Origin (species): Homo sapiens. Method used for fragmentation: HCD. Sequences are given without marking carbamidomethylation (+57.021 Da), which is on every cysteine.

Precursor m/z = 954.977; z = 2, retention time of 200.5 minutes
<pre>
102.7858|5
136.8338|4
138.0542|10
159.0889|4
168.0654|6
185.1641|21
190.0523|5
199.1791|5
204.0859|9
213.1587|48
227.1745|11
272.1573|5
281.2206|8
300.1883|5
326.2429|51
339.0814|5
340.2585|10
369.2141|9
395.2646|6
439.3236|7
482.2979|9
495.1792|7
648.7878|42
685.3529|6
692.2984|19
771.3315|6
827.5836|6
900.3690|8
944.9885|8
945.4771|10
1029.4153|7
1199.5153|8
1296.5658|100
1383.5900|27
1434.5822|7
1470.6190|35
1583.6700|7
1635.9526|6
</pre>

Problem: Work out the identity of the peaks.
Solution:
y2 +CC 339.0814
y3 +R 495.1792
y5 +LY 771.3315
y6 +E 900.3690
y7 +E 1029.4153
y9 +GL 1199.5153
y10 +P 1296.5658
y10²⁺ 648.7878
y11 +S 1383.5900
y11²⁺ 692.2984
y12 +S 1470.6190
b2 +VL 213.1587
b3 +L 326.2429
b4 +L 439.3236
a2 185.1641
int LL-CO 199.1791
int LL 227.1745
int LLL 340.2585

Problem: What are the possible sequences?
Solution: VLLLSSPGLEELYRCC (0.99)